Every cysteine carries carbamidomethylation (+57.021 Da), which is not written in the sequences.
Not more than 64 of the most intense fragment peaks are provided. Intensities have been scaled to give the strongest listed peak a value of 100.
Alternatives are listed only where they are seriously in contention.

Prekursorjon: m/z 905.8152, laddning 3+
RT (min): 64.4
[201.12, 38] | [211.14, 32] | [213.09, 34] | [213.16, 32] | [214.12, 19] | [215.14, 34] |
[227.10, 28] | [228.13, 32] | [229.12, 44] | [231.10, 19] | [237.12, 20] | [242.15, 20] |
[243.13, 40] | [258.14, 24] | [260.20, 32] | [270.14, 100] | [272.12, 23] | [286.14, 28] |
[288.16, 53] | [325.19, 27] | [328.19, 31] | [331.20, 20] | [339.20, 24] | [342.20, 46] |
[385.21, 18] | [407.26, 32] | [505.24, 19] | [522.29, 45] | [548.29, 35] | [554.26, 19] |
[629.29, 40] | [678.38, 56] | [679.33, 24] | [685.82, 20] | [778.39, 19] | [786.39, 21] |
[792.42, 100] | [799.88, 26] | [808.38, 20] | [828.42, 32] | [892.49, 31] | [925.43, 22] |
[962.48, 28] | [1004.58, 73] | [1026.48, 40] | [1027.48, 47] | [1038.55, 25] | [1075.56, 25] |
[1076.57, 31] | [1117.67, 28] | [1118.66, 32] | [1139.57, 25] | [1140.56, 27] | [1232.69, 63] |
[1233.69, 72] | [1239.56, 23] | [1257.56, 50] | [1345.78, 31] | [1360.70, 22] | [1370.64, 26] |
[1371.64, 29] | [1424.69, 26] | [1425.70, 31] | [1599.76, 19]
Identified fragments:
* 260.20 = y2 +IK
* 407.26 = y3 +F
* 522.29 = y4 +D
* 678.38 = y6 +GV
* 792.42 = y7 +N
* 1004.58 = y9 +VL
* 1117.67 = y10 +I
* 1232.69 = y11 +D
* 1345.78 = y12 +I
* 1027.48 = b9
* 1257.56 = b11 +TE
* 629.29 = b11(2+)
* 1370.64 = b12 +I
* 685.82 = b12(2+)
* 799.88 = b14(2+) +ID
* 808.38 = b7-H2O
* 505.24 = b9-H2O(2+)
* 1239.56 = b11-H2O
* 231.10 = a2
* 272.12 = int(GVD)
* 328.19 = int(DIV)
* 342.20 = int(IID)
* 554.26 = int(PENVN)
* 1233.69 = y11 M+1
* 1371.64 = b12 M+1
Rank 1: EEKPENVNSTEIIDIVLNGVDFIK
ID confidence: 0.90
Error: +8.2 ppm; Matched intensity: 45%; Bonds covered: 11 of 23; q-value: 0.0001; Species: Acetivibrio thermocellus; Neutral mass: 2714.424 Da; Residues the ladder does not order: E1-S9, T10-E11, V16-L17, G19-V20, I23-K24

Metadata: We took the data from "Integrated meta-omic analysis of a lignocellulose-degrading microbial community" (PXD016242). Experimental condition: organism: SEM1b microbial consortium (Ruminiclostridium thermocellum, Coprothermobacter proteolyticus, Methanothermobacter thermautotrophicus and others); material: cells from culture; medium: spruce cellulose medium; time: 13 h. Proteolytic enzyme: trypsin. Instrument and fragmentation method: Q Exactive, HCD.